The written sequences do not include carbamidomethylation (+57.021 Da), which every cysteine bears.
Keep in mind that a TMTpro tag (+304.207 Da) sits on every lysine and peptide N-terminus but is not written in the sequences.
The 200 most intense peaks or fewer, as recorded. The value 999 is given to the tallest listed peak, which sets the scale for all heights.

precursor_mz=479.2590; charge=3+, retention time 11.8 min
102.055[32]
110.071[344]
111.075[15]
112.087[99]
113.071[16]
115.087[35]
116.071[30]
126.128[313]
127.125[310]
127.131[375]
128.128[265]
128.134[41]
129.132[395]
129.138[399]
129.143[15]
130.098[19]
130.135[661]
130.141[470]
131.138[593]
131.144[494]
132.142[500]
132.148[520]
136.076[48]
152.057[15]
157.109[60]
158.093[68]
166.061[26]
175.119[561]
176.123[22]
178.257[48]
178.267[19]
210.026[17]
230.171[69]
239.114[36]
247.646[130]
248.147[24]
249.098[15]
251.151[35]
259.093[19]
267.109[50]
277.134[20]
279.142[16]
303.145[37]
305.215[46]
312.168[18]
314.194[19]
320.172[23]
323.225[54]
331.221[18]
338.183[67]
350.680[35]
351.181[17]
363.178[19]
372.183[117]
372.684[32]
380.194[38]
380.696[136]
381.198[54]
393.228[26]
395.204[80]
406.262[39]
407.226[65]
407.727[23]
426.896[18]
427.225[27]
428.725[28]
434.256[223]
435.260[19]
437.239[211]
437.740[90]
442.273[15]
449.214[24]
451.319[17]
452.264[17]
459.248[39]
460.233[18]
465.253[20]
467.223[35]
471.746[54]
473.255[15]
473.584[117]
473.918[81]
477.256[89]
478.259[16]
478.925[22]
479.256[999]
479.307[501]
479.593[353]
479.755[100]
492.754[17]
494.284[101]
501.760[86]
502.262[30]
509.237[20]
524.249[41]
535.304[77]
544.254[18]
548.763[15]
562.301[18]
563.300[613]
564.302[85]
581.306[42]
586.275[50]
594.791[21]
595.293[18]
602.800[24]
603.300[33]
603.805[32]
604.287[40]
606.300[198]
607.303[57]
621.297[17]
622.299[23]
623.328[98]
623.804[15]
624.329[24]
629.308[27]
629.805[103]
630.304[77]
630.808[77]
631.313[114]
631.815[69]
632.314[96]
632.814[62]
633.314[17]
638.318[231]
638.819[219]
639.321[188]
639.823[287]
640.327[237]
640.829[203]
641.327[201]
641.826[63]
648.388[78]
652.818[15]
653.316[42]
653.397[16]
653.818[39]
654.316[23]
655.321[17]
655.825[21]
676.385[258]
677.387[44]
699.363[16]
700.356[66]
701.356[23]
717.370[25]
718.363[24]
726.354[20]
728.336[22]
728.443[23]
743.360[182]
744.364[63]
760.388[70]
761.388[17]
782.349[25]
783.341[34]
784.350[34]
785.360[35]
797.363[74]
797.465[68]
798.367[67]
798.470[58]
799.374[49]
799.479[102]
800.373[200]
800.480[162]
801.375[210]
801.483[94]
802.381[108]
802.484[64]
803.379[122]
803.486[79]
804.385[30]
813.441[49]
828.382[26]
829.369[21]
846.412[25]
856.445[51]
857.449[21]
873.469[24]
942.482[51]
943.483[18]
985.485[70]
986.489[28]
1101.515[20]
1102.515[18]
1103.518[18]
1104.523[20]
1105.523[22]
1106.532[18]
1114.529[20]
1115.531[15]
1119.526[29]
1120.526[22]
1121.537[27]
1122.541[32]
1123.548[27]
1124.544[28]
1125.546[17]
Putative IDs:
- EEIHEYRR (prob. 99%)
Mods: only the fixed ones; Monoisotopic mass: 1434.7540 Da; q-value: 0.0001; From protein: Alpha-internexin (Ina, P46660); Position in protein: 310-317; Organism: Mus musculus; Residues whose order the peaks leave open: none
Ions assigned:
mz,ion
102.055,imm. E
110.071,imm. H
111.075,imm. H isotope
112.087,imm. R-NH3
126.128,tag reporter
127.125,tag reporter
127.131,tag reporter
128.128,tag reporter
128.134,tag reporter
129.132,tag reporter
129.138,tag reporter
129.143,tag reporter
130.135,tag reporter
130.141,tag reporter
131.138,tag reporter
131.144,tag reporter
132.142,tag reporter
132.148,tag reporter
136.076,imm. Y
157.109,y1-H2O
158.093,y1-NH3
175.119,y1
176.123,y1 isotope
239.114,internal-HE-CO
247.646,y3^2+
248.147,y3^2+ isotope
249.098,internal-HE-H2O
251.151,internal-IH
267.109,internal-HE
305.215,whole tag
312.168,y4^2+
314.194,y2-NH3
320.172,internal-YR
331.221,y2
372.183,y5-NH3^2+
372.684,y5-NH3^2+ isotope
380.194,internal-EIH
380.696,y5^2+
381.198,y5^2+ isotope
406.262,a1
407.226,b4^2+
407.727,b4^2+ isotope
428.725,y6-NH3^2+
434.256,b1
435.260,b1 isotope
437.239,y6^2+
437.740,y6^2+ isotope
449.214,internal-EYR
471.746,b5^2+
473.255,precursor-H2O^3+
473.584,precursor-NH3^3+
473.918,precursor-NH3^3+ isotope
477.256,y3-NH3
478.259,y3-NH3 isotope
479.256,precursor^3+
479.593,precursor^3+ isotope
492.754,y7-H2O^2+
494.284,y3
501.760,y7^2+
502.262,y7^2+ isotope
509.237,internal-EIHE
535.304,a2
563.300,b2
564.302,b2 isotope
586.275,internal-HEYR
606.300,y4-NH3
607.303,y4-NH3 isotope
623.328,y4
624.329,y4 isotope
648.388,a3
676.385,b3
677.387,b3 isotope
743.360,y5-NH3
744.364,y5-NH3 isotope
760.388,y5
761.388,y5 isotope
813.441,b4
856.445,y6-NH3
857.449,y6-NH3 isotope
873.469,y6
942.482,b5
943.483,b5 isotope
985.485,y7-NH3
986.489,y7-NH3 isotope

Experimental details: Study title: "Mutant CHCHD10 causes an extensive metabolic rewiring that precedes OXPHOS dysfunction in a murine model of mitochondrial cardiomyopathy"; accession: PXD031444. Sample origin: Mus musculus. Conditions of this sample: material: heart. The digest was prepared with trypsin. For these measurements the instrument was Orbitrap Fusion Lumos and fragmentation was done by HCD.